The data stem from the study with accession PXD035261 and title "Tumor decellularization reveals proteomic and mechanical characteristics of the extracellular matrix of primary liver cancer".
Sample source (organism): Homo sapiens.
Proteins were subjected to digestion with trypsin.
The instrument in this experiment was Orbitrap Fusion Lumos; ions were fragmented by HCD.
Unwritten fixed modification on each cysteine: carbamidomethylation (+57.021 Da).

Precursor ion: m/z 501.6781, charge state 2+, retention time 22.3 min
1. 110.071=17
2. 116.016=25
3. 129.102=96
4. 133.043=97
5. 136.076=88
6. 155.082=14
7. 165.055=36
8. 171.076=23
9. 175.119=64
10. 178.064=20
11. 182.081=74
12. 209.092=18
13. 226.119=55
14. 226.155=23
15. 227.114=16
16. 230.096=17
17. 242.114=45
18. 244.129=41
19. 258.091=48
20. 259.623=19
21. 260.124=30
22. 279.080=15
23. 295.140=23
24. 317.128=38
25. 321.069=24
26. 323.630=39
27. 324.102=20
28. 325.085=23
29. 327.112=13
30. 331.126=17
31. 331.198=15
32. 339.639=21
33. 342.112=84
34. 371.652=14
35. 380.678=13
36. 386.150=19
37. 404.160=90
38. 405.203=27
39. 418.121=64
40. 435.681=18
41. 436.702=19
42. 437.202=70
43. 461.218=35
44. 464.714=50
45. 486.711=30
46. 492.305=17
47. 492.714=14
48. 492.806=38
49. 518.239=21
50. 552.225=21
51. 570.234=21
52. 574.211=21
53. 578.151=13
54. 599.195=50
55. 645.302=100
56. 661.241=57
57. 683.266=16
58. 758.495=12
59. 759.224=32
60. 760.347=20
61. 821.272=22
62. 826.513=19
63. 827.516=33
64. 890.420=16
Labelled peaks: 182.081 y1 +Y | 342.112 y2 +C | 599.195 y4 +PC | 759.224 y5 +C | 244.129 b2 +DK | 404.160 b3 +C | 661.241 b5 +PC | 331.126 b5^2+ | 821.272 b6 +C | 324.102 y2-H2O | 226.119 b2-H2O | 386.150 b3-H2O | 418.121 internal CPC | 578.151 internal CPCC | 133.043 Imm-C(cam) | 136.076 Imm-Y
Match: DKCPCCY
ID confidence: 0.80